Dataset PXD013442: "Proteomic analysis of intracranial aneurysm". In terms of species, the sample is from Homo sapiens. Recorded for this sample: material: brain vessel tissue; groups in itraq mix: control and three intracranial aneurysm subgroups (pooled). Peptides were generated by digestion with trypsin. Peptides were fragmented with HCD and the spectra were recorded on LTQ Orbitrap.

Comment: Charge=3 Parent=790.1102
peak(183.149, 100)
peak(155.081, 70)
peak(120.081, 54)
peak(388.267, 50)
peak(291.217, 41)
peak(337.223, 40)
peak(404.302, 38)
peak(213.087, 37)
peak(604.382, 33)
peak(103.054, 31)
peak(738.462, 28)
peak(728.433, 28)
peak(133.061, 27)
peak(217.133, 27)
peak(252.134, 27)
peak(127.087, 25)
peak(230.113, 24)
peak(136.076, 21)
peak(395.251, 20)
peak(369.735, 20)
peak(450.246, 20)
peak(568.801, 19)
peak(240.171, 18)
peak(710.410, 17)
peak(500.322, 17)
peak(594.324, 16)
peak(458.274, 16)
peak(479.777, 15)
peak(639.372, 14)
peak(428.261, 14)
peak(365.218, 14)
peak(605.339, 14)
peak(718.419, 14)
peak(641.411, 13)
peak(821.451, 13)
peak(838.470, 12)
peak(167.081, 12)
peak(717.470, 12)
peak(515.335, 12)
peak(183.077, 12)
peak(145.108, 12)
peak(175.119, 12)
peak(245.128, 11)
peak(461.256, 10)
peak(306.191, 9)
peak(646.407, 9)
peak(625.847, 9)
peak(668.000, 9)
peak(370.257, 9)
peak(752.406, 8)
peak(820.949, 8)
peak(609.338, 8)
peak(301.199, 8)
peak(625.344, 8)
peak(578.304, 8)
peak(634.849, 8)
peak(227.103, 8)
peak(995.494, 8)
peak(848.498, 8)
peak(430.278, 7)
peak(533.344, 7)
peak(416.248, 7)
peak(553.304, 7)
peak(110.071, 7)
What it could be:
1. [+144.1021]-LLEIDPYLK[+144.1021]PYAVDFQR 90%
Modifications: an iTRAQ 4-plex tag on the N-terminus and an iTRAQ 4-plex tag on K9; Precursor error: +0.2 ppm; Explained intensity: 17%; From protein: 1,4-alpha-glucan-branching enzyme (GBE1, Q04446); Residues the ladder does not order: L1-E3, I4-D5, P6-K9, P10-D14, F15-Q16
Assigned peaks: imm. F (120.081); b5+ (728.433); imm. Y (136.076); y3+ (450.246); b3+ (500.322); y12++ M+1 (821.451); whole tag (145.108); y1+ (175.119); y9-H2O++ M+1 (625.847); y12++ (820.949); y9-H2O++ (625.344); y8+ (995.494)